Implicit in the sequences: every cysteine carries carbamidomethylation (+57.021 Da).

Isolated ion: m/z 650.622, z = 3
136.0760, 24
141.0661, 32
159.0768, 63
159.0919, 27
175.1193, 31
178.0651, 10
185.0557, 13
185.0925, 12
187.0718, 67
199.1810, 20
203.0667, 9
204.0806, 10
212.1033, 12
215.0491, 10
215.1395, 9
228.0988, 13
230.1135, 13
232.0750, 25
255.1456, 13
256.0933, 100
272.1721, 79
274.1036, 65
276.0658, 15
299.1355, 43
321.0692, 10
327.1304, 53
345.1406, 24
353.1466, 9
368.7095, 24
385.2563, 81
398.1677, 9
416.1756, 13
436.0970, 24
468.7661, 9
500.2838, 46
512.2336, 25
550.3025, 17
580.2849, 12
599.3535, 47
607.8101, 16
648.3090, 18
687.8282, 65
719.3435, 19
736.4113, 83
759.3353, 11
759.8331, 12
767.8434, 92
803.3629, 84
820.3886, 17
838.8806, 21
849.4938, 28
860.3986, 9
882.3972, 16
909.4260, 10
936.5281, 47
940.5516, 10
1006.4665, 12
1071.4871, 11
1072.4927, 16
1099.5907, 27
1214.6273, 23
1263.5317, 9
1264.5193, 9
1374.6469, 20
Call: ADSAACCDYSLHVDIPR (near certain)
PTMs: only the fixed ones
Molecular formula: C80H124N24O29S2
Calculated mass: 1948.8407 Da
Explained intensity: 80%
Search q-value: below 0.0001
Protein match: Dihydropyrimidinase-related protein 4 (Dpysl4, O35098)
Taxon: Mus musculus
Ions assigned: {"256.0933": "b3-H2O", "767.8434": "y12++", "803.3629": "y13++", "736.4113": "y6", "385.2563": "y3", "272.1721": "y2", "187.0718": "b2", "687.8282": "y11++", "274.1036": "b3", "159.0768": "a2", "327.1304": "b4-H2O", "599.3535": "y5", "936.5281": "y8", "500.2838": "y4", "175.1193": "y1", "849.4938": "y7", "1099.5907": "y9", "232.0750": "internal AC", "436.0970": "internal CCD", "136.0760": "imm(Y)", "345.1406": "b4", "368.7095": "y6++", "1214.6273": "y10", "838.8806": "y14++", "1374.6469": "y11", "550.3025": "y9++", "882.3972": "y15++", "607.8101": "y10++", "276.0658": "internal CD", "185.0557": "internal DS-H2O", "255.1456": "y2-NH3", "230.1135": "internal SAA", "416.1756": "b5", "212.1033": "internal SAA-H2O", "759.8331": "y12-NH3++ isotope", "759.3353": "y12-NH3++", "204.0806": "internal AC-CO", "321.0692": "internal CC", "468.7661": "y8++", "203.0667": "internal DS", "398.1677": "b5-H2O"}

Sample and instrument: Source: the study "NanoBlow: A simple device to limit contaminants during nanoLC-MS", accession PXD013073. Biological source: Mus musculus. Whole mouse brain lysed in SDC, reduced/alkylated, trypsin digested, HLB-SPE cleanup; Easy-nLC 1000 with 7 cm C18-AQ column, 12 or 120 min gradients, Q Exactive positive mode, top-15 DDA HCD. Sample conditions: material: brain tryptic digest; dose: 100 ng peptide injected. The protease used was trypsin. Recorded with HCD fragmentation (instrument: Q Exactive).